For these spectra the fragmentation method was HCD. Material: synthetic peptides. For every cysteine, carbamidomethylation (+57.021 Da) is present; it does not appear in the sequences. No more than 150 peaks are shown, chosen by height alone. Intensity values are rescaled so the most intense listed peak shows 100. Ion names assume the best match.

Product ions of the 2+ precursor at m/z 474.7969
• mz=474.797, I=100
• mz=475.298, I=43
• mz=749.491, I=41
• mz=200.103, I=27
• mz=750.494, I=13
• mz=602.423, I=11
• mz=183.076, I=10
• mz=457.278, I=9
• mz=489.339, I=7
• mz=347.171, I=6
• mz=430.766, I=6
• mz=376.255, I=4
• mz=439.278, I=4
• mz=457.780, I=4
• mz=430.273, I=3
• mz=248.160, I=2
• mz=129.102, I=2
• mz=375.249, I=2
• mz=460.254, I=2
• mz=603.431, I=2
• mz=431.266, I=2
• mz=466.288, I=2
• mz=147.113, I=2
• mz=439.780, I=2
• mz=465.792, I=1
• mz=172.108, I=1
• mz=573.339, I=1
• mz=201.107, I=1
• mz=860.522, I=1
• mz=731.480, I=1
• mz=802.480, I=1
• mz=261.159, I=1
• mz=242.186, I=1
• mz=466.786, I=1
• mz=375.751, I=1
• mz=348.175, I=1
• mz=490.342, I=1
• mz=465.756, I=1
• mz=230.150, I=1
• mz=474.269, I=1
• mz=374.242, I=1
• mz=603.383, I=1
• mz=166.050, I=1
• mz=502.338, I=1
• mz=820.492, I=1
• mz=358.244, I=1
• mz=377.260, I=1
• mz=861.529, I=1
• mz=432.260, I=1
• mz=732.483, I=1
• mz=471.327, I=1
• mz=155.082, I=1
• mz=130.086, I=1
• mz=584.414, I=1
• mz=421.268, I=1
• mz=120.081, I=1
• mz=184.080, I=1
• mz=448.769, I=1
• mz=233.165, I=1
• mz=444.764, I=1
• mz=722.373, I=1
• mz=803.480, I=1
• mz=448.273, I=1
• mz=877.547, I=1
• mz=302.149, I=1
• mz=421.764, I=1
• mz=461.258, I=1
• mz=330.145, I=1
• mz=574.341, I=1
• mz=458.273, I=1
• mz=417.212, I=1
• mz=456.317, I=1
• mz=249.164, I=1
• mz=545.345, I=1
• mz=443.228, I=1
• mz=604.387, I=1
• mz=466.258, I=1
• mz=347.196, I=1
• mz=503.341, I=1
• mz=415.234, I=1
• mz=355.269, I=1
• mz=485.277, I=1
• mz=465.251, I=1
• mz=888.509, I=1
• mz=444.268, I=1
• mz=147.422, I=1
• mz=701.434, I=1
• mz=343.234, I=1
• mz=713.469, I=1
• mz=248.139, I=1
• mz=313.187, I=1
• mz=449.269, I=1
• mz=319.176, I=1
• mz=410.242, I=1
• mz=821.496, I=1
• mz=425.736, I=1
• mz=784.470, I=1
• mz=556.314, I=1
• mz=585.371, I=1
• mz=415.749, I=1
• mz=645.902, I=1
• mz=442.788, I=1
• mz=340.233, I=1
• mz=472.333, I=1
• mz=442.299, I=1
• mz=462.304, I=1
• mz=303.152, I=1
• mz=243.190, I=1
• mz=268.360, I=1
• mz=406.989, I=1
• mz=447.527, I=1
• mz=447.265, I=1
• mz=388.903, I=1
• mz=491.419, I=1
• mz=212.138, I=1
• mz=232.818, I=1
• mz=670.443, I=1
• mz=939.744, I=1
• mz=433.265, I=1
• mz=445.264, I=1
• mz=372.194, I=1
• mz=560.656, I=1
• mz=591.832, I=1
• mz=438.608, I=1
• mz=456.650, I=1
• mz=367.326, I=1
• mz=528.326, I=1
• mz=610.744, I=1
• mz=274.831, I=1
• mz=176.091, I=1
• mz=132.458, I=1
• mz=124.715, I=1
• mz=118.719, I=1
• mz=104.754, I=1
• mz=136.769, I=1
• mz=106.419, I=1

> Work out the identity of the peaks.
147.113 is y(1), 248.160 is y(2), 376.255 is y(3), 489.339 is y(4), 602.423 is y(5), 749.491 is y(6), 375.249 is y(6)++, 877.547 is y(7), 439.278 is y(7)++, 200.103 is b(2), 347.171 is b(3), 460.254 is b(4), 573.339 is b(5), 701.434 is b(6), 802.480 is b(7), 129.102 is y(1)-H2O, 130.086 is y(1)-NH3, 230.150 is y(2)-H2O, 358.244 is y(3)-H2O, 471.327 is y(4)-H2O, 584.414 is y(5)-H2O, 731.480 is y(6)-H2O, 860.522 is y(7)-NH3, 430.273 is y(7)-H2O++, 430.766 is y(7)-NH3++, 183.076 is b(2)-NH3, 330.145 is b(3)-NH3, 443.228 is b(4)-NH3, 556.314 is b(5)-NH3, 784.470 is b(7)-H2O, 172.108 is a(2), 319.176 is a(3), 432.260 is a(4), 545.345 is a(5), 465.792 is precursor-H2O++, 466.288 is precursor-NH3++, 474.797 is precursor++, 233.165 is int. FL-CO, 242.186 is int. IK, 261.159 is int. FL, 343.234 is int. IKT, 355.269 is int. LIK, 374.242 is int. FLI, 456.317 is int. LIKT, 502.338 is int. FLIK, 120.081 is F immonium, 184.080 is b(2)-NH3 13C, 201.107 is b(2) 13C, 243.190 is int. IK 13C, 249.164 is y(2) 13C, 348.175 is b(3) 13C, 375.751 is y(6)++ 13C, 377.260 is y(3) 13C, 431.266 is y(7)-NH3++ 13C, 433.265 is a(4) 13C, 439.780 is y(7)++ 13C, 461.258 is b(4) 13C, 466.786 is precursor-NH3++ 13C, 472.333 is y(4)-H2O 13C, 475.298 is precursor++ 13C, 490.342 is y(4) 13C, 503.341 is int. FLIK 13C, 574.341 is b(5) 13C, 603.431 is y(5) 13C, 732.483 is y(6)-H2O 13C, 750.494 is y(6) 13C, 803.480 is b(7) 13C, 861.529 is y(7)-NH3 13C

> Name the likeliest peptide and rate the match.
1. AQFLIKTK (firm)